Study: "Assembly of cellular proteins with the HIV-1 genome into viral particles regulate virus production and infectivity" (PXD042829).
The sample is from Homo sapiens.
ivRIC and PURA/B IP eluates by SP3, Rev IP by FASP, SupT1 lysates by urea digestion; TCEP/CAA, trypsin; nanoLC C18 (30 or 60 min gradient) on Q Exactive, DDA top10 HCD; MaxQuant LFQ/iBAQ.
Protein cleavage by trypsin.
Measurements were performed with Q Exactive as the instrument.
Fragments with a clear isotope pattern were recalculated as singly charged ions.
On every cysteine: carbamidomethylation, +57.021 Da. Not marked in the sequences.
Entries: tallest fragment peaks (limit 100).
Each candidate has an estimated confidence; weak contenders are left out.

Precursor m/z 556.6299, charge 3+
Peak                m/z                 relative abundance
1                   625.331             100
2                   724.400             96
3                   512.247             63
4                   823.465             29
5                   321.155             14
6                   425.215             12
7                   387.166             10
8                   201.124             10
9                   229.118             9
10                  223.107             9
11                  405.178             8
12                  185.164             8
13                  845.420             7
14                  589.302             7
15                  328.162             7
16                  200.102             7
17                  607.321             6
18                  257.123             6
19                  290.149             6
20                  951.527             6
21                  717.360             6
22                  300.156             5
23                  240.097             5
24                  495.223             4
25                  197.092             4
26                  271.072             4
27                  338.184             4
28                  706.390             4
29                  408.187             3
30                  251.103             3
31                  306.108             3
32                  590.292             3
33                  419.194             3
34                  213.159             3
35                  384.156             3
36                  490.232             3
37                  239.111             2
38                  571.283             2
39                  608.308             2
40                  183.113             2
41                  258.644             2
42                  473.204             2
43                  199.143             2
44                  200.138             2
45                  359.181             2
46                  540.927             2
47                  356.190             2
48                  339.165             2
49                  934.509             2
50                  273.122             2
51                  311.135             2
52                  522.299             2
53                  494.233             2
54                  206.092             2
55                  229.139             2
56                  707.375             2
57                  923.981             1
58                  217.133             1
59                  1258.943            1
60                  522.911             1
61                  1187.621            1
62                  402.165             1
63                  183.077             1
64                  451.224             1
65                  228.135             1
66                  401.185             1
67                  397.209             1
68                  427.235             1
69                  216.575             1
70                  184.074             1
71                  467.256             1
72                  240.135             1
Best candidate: VW(+3.99)DLAQQVVLSSYR
Estimated confidence: probable
PTMs: oxidation to kynurenine on W2
Chemical formula: C75H118N20O23
Calculated mass: 1666.8679 Da
Cleavages seen: 10 of 13
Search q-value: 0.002
Protein: Methylosome protein WDR77 (WDR77, Q9BQA1)
Residues: 151-164
Precursor neutral mass: 1666.868 Da
Order not shown by the fragments: V1-W2, L4-A5, Y13-R14
Peak identities:
183.113 → int LS-H2O
185.164 → int VL-CO
199.143 → int VV
200.102 → int AQ
200.138 → int QV-CO
201.124 → int LS
213.159 → int VL
223.107 → int SY-CO
228.135 → int QV
229.118 → int DL
251.103 → int SY
257.123 → int QQ
290.149 → b2
300.156 → int DLA
306.108 → int W(+3.99)D
321.155 → y2-NH3
328.162 → int AQQ
338.184 → y2
387.166 → b3-H2O
405.178 → b3
408.187 → y3-NH3
419.194 → int W(+3.99)DL
425.215 → y3
467.256 → y8-H2O²⁺
490.232 → int W(+3.99)DLA
494.233 → y4-H2O
495.223 → y4-NH3
512.247 → y4
571.283 → b5-H2O
589.302 → b5
607.321 → y5-H2O
608.308 → y5-NH3
625.331 → y5
706.390 → y6-H2O
707.375 → y6-NH3
717.360 → b6
724.400 → y6
823.465 → y7
845.420 → b7
934.509 → y8-NH3
951.527 → y8